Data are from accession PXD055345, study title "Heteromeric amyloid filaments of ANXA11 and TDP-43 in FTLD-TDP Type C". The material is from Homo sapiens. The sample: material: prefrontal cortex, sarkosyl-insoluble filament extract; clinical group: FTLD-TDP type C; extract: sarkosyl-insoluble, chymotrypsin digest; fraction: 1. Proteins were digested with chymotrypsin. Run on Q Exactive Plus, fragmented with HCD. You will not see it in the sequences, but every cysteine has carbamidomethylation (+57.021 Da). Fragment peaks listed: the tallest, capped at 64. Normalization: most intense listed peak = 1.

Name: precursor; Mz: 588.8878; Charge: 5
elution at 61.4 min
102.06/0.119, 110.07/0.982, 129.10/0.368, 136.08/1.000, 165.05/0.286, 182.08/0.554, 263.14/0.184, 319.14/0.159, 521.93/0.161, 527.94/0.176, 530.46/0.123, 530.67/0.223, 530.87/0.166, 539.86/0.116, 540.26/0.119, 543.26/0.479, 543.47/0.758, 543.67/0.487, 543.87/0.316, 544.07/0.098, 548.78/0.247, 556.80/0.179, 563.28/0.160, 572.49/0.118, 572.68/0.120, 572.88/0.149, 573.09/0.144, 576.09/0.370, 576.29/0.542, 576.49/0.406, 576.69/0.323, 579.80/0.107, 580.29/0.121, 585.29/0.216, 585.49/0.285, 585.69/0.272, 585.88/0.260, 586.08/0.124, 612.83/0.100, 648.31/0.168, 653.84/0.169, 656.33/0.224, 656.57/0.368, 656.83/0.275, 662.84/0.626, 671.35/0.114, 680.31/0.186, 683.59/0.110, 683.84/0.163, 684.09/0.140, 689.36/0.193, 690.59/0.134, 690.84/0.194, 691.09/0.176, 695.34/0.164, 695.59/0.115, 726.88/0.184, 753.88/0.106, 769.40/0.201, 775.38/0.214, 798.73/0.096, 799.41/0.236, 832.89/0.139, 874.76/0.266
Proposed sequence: LDERTPRLMPDKESM[Oxidation]YYPRVQHY
Reliability: high, 90%
Elemental formula: C129H198N36O39S2 | Monoisotopic mass: 2939.4058 Da | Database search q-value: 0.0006 | Protein: Ganglioside-induced differentiation-associated protein 1 (GDAP1, Q8TB36) | Location: 102-124 | Taxon: Homo sapiens
Annotated peaks:
imm Y 136.08
imm H 110.07
y21^5 isotope 543.47
b11++ 662.84
y1+ 182.08
parent-CH4SO^5 isotope 576.29
y21^5 2nd isotope 543.67
y21^5 543.26
parent-CH4SO^5 2nd isotope 576.49
parent-CH4SO^5 576.09
parent-CH4SO^5 3rd isotope 576.69
y21^5 3rd isotope 543.87
parent-NH3^5 585.49
parent-NH3^5 isotope 585.69
b21+++ 874.76
parent-NH3^5 2nd isotope 585.88
parent-H2O^5 585.29
y10++ 680.31
b12++ 726.88
b9++ 556.80
b13+++ 527.94
y10-CH4SO++ 648.31
y8++ 563.28
y2+ 319.14
parent-NH3^5 3rd isotope 586.08
imm E 102.06